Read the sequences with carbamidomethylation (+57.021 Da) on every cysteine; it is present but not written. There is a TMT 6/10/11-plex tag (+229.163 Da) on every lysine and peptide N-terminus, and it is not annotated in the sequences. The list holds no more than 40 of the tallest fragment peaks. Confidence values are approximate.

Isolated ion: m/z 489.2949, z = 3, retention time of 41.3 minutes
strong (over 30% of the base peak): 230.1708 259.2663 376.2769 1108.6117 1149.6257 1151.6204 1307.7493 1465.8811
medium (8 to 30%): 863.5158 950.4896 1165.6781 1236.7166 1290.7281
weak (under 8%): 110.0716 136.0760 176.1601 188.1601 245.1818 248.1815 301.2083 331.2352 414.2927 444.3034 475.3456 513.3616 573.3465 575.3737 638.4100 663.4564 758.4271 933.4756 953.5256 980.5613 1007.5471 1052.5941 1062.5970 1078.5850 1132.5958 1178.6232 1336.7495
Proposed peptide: AIVVQEAQK plus a sodium ion in place of a proton (+21.982 Da), site not determined (0.40); alternatively other (0.60)
Peak labels: [(230.1708, "tag ion"), (301.2083, "b1"), (376.2769, "y1"), (414.2927, "b2"), (513.3616, "b3"), (575.3737, "y3"), (953.5256, "y6"), (1052.5941, "y7"), (1165.6781, "y8"), (1465.8811, "prec")]

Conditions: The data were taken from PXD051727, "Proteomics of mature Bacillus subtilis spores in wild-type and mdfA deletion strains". Species of origin: Bacillus subtilis PY79. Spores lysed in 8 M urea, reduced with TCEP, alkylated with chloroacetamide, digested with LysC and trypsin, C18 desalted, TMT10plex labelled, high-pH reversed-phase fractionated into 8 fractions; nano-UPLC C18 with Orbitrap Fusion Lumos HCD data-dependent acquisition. Protease used: trypsin.